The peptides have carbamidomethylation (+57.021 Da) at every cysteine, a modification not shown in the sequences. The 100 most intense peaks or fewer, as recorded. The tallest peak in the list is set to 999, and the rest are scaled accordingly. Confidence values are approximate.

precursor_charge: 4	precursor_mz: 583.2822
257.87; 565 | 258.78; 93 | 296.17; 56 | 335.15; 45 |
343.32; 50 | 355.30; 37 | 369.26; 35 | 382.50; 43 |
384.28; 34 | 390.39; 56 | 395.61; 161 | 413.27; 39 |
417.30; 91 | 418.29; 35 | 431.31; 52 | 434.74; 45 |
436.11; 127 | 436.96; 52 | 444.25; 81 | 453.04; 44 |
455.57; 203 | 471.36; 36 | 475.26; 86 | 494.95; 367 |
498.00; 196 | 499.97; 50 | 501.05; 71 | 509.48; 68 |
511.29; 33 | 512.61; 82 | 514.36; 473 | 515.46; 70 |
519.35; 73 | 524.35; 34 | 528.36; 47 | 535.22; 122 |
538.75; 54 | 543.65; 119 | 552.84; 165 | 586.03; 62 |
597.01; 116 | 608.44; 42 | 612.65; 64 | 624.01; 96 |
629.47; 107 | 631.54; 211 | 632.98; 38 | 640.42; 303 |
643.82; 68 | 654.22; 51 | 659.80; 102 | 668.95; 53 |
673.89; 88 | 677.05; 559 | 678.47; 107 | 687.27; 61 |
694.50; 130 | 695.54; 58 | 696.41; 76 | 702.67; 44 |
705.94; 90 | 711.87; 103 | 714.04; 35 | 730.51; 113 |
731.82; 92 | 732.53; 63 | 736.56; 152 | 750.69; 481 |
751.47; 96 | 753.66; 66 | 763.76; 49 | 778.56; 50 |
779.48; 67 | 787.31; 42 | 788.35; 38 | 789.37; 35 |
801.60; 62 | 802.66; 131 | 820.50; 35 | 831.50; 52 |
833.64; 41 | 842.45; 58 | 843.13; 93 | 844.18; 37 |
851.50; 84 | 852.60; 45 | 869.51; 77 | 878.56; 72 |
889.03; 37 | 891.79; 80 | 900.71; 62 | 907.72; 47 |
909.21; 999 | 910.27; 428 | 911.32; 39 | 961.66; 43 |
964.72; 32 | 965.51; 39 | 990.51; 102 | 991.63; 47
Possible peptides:
  [Formyl]-NPDRELRPWCFTTDPNKR | 80%
Fragment annotation: 257.87 is y_4 2+, 355.30 is b_3, 417.30 is y_3, 418.29 is y_3 iso1, 455.57 is b_7 2+, 511.29 is b_4, 514.36 is y_4, 515.46 is y_4 iso1, 597.01 is b_9 2+, 629.47 is y_5, 640.42 is b_5, 677.05 is b_10 2+, 730.51 is y_6, 750.69 is b_11 2+, 831.50 is y_7, 851.50 is b_13 2+, 909.21 is b_14 2+

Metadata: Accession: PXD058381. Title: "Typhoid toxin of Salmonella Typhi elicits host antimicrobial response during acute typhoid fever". Source organism: Homo sapiens. Recorded for this sample: material: blood plasma, immunodepleted of 14 abundant proteins. Digestion was done with trypsin. Recorded with CID fragmentation (instrument: LTQ Orbitrap Elite). Fragment tolerance: 0.5 m/z.